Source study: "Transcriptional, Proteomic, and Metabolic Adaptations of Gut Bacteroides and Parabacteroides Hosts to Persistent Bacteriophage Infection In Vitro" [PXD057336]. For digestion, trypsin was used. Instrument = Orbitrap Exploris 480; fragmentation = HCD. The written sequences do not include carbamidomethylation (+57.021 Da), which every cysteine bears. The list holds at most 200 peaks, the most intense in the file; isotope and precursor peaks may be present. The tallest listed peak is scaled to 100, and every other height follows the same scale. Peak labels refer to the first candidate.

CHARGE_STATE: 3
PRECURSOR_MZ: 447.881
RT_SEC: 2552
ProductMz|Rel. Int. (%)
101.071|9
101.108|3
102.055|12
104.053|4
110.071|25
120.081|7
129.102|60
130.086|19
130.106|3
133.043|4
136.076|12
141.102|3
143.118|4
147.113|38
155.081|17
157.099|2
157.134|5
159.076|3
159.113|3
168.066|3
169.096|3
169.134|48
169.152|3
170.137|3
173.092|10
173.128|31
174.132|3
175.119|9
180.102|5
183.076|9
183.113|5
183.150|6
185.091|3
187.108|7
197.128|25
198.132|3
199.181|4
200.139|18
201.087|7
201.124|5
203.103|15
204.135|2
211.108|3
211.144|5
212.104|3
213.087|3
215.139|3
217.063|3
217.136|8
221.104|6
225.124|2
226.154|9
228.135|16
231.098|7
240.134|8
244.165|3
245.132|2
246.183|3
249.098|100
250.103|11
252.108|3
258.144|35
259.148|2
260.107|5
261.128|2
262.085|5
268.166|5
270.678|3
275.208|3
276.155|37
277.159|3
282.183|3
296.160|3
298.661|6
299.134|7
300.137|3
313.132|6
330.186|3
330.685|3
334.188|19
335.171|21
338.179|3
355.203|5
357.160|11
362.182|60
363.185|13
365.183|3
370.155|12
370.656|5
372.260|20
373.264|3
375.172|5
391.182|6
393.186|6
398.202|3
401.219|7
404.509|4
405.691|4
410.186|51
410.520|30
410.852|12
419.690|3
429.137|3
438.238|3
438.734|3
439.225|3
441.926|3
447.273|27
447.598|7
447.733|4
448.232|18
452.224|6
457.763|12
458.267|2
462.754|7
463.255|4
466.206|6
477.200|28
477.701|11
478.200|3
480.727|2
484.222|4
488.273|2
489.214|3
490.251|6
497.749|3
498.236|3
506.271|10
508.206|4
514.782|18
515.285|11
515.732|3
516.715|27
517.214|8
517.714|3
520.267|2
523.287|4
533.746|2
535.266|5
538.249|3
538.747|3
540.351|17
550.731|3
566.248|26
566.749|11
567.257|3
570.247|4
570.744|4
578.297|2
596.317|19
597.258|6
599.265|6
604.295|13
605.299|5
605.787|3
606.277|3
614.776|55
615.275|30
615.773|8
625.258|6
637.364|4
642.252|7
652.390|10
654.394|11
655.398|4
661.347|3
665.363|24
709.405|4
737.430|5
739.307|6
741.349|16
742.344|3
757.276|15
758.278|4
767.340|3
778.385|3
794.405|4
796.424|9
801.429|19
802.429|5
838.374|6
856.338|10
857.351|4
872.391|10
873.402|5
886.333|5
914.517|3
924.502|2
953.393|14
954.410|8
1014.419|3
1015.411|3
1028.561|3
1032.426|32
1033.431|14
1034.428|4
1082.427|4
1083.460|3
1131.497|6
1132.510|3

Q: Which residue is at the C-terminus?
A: K, that is, lysine.

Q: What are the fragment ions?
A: 147.113 (y1) | 276.155 (y2) | 391.182 (y3) | 490.251 (y4) | 604.295 (y5) | 741.349 (y6) | 872.391 (y7) | 1032.426 (y8) | 516.715 (y8^2+) | 1131.497 (y9) | 566.248 (y9^2+) | 614.776 (y10^2+) | 410.186 (y10^3+) | 211.144 (b2) | 533.746 (b9^2+) | 129.102 (y1-H2O) | 130.086 (y1-NH3) | 258.144 (y2-H2O) | 1014.419 (y8-H2O) | 508.206 (y8-NH3^2+) | 183.150 (a2) | 357.160 (PVC internal) | 429.137 (CMH internal) | 466.206 (HNVD internal) | 625.258 (PVCMH internal) | 101.108 (Imm-K) | 102.055 (Imm-E) | 104.053 (Imm-M) | 110.071 (Imm-H) | 133.043 (Imm-C(cam)) | 130.106 (y1-H2O iso1) | 259.148 (y2-H2O iso1) | 277.159 (y2 iso1) | 410.520 (y10^3+ iso1) | 410.852 (y10^3+ iso2) | 517.214 (y8^2+ iso1) | 517.714 (y8^2+ iso2) | 566.749 (y9^2+ iso1) | 605.299 (y5 iso1) | 615.275 (y10^2+ iso1) | 615.773 (y10^2+ iso2) | 1033.431 (y8 iso1) | 1034.428 (y8 iso2) | 1132.510 (y9 iso1)

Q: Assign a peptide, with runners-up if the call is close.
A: {"IPVCMHNVDEK": "confident"}
Probable second peptide in the scan: EAINIM(+15.99)NPAPKK, 3+, precursor 447.91. Ions: 201.087 (b2) | 275.208 (y2) | 372.260 (y3) | 540.351 (y5) | 654.394 (y6) | 801.429 (y7) | 914.517 (y8) | 1028.561 (y9)